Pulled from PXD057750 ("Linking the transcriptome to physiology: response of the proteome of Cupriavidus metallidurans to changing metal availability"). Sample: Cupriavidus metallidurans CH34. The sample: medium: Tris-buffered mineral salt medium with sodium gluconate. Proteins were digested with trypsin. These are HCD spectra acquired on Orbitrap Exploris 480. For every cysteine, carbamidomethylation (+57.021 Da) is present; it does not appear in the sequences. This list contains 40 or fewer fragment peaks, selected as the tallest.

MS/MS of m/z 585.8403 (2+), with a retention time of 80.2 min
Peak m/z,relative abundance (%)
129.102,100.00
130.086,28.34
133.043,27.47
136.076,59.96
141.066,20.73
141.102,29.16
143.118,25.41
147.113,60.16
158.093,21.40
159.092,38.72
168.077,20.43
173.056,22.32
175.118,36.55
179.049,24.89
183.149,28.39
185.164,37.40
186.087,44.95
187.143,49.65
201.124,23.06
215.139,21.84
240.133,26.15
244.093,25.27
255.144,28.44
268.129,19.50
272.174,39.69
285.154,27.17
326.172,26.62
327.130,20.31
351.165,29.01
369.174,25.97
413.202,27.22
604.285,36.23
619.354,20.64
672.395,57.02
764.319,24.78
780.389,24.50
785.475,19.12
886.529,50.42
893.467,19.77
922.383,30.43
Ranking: {"QGVTLSPDLIK": "very strong, 99%"}
Mods: none; Monoisotopic mass: 1169.6656 Da; Mass error: +0.4 ppm; Explained intensity: 44%; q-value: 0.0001; Precursor neutral mass: 1169.666 Da; Order taken from the database: Q1-G2, S6-I10
Assignments:
* 129.10 = y1-H2O
* 147.11 = y1
* 672.40 = y6
* 886.53 = y8
* 186.09 = b2
* 130.09 = y1-NH3
* 413.20 = int LSPD
* 285.15 = b3
* 326.17 = int PDL
* 369.17 = b4-NH3
* 780.39 = b8-H2O
* 158.09 = a2
* 168.08 = b2-H2O
* 893.47 = b9-H2O
* 268.13 = b3-NH3
* 785.48 = y7